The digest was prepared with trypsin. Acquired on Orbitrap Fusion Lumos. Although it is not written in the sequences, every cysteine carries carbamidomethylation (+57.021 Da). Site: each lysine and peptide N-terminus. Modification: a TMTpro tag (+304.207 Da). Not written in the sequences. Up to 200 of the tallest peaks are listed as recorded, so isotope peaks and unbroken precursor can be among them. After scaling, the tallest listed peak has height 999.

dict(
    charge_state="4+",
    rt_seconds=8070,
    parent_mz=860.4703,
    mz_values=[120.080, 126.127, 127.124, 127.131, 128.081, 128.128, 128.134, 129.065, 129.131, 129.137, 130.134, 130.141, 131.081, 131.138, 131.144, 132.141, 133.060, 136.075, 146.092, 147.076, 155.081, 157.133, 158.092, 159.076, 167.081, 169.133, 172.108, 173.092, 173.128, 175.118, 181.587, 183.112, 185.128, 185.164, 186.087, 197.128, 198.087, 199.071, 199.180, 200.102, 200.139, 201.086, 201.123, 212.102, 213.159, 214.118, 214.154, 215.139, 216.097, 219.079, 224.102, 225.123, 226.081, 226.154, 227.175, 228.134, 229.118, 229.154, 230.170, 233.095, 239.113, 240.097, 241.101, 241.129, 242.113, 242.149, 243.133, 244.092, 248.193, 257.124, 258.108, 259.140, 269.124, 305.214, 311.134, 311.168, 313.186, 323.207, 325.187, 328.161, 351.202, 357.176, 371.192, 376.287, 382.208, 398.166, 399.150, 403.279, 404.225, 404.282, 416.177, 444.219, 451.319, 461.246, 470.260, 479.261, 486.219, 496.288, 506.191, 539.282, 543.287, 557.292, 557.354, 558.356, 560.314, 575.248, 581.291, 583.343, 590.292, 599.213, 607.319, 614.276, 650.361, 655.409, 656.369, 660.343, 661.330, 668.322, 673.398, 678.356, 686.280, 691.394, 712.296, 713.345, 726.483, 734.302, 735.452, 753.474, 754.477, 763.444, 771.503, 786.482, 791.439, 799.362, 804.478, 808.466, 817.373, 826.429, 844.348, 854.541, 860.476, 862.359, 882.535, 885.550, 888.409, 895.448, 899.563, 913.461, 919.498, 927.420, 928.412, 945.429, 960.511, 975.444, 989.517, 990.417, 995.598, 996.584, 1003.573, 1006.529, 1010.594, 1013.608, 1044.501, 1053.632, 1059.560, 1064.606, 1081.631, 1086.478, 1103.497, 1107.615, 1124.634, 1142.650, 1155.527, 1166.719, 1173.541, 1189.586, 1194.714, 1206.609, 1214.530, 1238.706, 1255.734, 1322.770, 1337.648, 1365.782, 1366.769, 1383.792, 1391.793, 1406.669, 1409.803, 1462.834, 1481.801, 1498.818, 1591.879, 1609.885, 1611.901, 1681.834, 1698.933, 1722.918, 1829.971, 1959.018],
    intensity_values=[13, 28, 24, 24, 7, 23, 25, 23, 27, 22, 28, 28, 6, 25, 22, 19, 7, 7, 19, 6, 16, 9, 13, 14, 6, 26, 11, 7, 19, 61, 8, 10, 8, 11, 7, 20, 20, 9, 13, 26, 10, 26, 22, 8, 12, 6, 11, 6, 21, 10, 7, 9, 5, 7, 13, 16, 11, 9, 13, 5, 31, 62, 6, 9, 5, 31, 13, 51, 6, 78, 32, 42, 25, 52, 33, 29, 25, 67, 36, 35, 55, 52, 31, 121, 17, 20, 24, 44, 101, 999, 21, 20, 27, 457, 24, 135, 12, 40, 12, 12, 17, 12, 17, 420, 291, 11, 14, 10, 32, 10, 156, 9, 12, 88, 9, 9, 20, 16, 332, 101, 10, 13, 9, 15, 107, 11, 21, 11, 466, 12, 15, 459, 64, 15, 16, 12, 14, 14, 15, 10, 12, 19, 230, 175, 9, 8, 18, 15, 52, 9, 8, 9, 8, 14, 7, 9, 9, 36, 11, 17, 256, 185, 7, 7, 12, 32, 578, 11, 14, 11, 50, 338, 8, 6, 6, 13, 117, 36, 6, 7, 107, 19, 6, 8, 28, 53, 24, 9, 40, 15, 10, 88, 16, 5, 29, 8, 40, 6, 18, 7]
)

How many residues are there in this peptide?
Peptide length = 30 residues.

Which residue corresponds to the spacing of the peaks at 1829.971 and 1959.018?
gap=129.047; residue=glutamate (E); residue mass=129.043

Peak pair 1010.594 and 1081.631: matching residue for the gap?
That is a gap of 71.037, so it matches alanine (A) (residue mass 71.037).

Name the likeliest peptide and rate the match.
VPGPVQQALQSAEMSLDQIEQVILVGGATR
Posterior probability: 0.99

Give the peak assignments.
175.118 y1, 404.225 y4, 461.246 y5, 560.314 y6, 673.398 y7, 786.482 y8, 885.550 y9, 1013.608 y10, 1142.650 y11, 1255.734 y12, 1383.792 y13, 1498.818 y14, 1611.901 y15, 1698.933 y16, 1829.971 y17, 1959.018 y18, 404.282 b1, 558.356 b3, 655.409 b4, 754.477 b5, 882.535 b6, 1010.594 b7, 1081.631 b8, 1194.714 b9, 1322.770 b10, 1409.803 b11, 1609.885 b13, 158.092 y1-NH3, 259.140 y2-NH3, 444.219 y5-NH3, 543.287 y6-NH3, 656.369 y7-NH3, 995.598 y10-H2O, 996.584 y10-NH3, 1124.634 y11-H2O, 1238.706 y12-NH3, 1365.782 y13-H2O, 1366.769 y13-NH3, 1481.801 y14-NH3, 1006.529 y19-H2O++, 1064.606 b8-NH3, 1391.793 b11-H2O, 1462.834 b12-H2O, 1591.879 b13-H2O, 1722.918 b14-H2O, 376.287 a1, 726.483 a5, 854.541 a6, 1053.632 a8, 1166.719 a9, 129.065 GA internal, 131.081 SA-CO internal, 155.081 PG internal, 157.133 AL-CO internal, 159.076 SA internal, 169.133 PV-CO internal, 172.108 QA-CO internal, 173.092 AT internal, 173.128 SL-CO internal, 183.112 SL-H2O internal, 185.128 AL internal, 185.164 VI-CO internal, 186.087 GGA internal, 197.128 PV internal, 198.087 QS-H2O internal, 199.180 IL-CO internal, 200.102 QA internal, 200.139 VQ-CO internal, 201.086 AE internal, 201.123 SL internal, 213.159 VI internal, 214.118 VGG internal, 214.154 LQ-CO internal, 215.139 IE-CO internal, 216.097 QS internal, 219.079 MS internal, 225.123 IE-H2O internal, 227.175 IL internal, 228.134 VQ internal, 229.118 LD internal, 240.097 EQ-H2O internal, 242.149 LQ internal, 243.133 IE internal, 244.092 DQ internal, 257.124 QQ internal, 258.108 EQ internal, 313.186 QAL internal, 325.187 PVQ internal, 328.161 QQA internal, 351.202 PGPV internal, 357.176 LDQ internal, 371.192 QIE internal, 382.208 GPVQ internal, 416.177 QSAE internal, 470.260 LDQI internal, 479.261 PGPVQ internal, 486.219 DQIE internal, 607.319 PGPVQQ internal, 305.214 intact tag, 126.127 reporter, 127.124 reporter, 127.131 reporter, 128.128 reporter, 128.134 reporter, 129.131 reporter, 129.137 reporter, 130.134 reporter, 130.141 reporter, 131.138 reporter, 131.144 reporter, 132.141 reporter, 241.101 EQ-H2O internal M+1

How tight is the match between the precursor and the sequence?
Taking 860.4701 as the calculated m/z, the error equals +0.2 ppm.